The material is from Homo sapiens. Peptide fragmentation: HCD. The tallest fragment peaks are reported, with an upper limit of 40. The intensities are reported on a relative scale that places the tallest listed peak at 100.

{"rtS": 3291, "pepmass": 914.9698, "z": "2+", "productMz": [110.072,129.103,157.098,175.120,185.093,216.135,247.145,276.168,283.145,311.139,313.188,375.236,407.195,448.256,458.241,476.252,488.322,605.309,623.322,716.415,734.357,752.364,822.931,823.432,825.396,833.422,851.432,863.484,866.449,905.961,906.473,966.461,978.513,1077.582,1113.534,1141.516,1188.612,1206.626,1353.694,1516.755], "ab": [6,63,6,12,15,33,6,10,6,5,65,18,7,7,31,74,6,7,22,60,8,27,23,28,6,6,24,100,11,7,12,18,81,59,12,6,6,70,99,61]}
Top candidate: PSKYFEVDFPMIVTR
Posterior probability: 99%
PTMs: none | Chemical formula: C86H129N19O23S | Theoretical neutral mass: 1827.9229 Da | Precursor error: +1.2 ppm | Backbone bonds with an ion: 13 of 14 | Species: Homo sapiens | Order not shown by the fragments: P10-M11
Explained peaks: a2 157.098, y1 175.120, b2 185.093, int SK 216.135, y2 276.168, int YF-CO 283.145, int YF 311.139, b3 313.188, y3 375.236, a4 448.256, b4-H2O 458.241, b4 476.252, y4 488.322, b5-H2O 605.309, b5 623.322, y6 716.415, b6-H2O 734.357, b6 752.364, y13^2+ 822.931, y13^2+ iso1 823.432, b7-H2O 833.422, b7 851.432, y7 863.484, y14^2+ 866.449, p-H2O^2+ 905.961, b8 966.461, y8 978.513, y9 1077.582, b9 1113.534, y10-H2O 1188.612, y10 1206.626, y11 1353.694, y12 1516.755